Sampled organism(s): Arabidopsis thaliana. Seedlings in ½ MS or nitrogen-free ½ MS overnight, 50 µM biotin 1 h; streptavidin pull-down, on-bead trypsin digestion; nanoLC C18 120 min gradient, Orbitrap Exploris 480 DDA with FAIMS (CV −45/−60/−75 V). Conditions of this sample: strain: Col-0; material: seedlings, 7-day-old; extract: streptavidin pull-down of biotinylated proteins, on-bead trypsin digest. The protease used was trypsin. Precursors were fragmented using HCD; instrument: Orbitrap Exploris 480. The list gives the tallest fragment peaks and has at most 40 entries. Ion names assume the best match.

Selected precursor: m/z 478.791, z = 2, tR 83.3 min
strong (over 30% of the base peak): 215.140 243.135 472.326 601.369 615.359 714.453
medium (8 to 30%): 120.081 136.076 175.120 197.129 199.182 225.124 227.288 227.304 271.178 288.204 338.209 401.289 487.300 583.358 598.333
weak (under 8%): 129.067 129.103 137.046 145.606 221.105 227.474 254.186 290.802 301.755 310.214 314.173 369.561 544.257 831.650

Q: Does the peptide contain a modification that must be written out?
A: None to report.

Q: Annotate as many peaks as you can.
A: 175.120 (y1), 288.204 (y2), 401.289 (y3), 472.326 (y4), 601.369 (y5), 714.453 (y6), 243.135 (b2), 271.178 (y2-NH3), 583.358 (y5-H2O), 225.124 (b2-H2O), 338.209 (b3-H2O), 215.140 (a2), 314.173 (internal IEA)

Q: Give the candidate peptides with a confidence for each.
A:
1) EIIEALLR, firm, 99%

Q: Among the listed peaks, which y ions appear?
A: y1, y2, y3, y4, y5 and y6.

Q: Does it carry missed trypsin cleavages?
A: There are none.

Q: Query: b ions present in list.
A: b2.

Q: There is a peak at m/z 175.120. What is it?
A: The annotation at m/z 175.120 is y1, which stands for the last residue (R), charge 1+.